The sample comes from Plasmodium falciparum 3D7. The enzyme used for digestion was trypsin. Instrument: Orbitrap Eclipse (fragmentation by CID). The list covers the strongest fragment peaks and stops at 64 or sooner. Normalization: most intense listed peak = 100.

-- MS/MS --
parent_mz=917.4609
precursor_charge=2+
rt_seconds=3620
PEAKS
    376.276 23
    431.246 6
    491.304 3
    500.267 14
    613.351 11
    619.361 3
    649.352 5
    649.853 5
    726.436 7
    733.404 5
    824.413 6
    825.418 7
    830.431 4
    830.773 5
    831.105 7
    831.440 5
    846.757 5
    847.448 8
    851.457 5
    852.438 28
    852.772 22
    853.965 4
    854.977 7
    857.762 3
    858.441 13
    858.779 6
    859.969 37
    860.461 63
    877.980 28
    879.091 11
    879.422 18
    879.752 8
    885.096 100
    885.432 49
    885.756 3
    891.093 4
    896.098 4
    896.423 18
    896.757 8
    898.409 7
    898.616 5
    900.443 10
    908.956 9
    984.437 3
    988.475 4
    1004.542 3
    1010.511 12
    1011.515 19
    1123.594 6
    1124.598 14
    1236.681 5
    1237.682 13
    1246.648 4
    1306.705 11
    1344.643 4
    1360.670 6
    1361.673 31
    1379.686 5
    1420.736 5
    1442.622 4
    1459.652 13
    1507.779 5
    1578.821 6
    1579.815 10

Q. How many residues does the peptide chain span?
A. The peptide is 11 residues long.

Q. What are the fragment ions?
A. y1 at 376.276; y2 at 491.304; y3 at 619.361; y4 at 733.404; y5 at 847.448; y6 at 1010.511; y7 at 1123.594; y8 at 1236.681; b2 at 431.246; b5 at 824.413; b3-H3PO4 at 500.267; b4-H3PO4 at 613.351; b5-H3PO4 at 726.436; b10-H3PO4 at 1360.670; prec-NH3(2+) at 908.956

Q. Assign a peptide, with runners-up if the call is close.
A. [+229.1629]-SNS[+79.9663]IIYNNQDK[+229.1629]
Certainty: 95%
Competing matches: [+229.1629]-S[+79.9663]NSIIYNNQDK[+229.1629] (prob. 5%)

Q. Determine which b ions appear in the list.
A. b2 and b5.

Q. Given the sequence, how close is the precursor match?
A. Computed m/z 917.4610, giving -0.2 ppm error.

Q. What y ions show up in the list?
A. y1, y2, y3, y4, y5, y6, y7 and y8.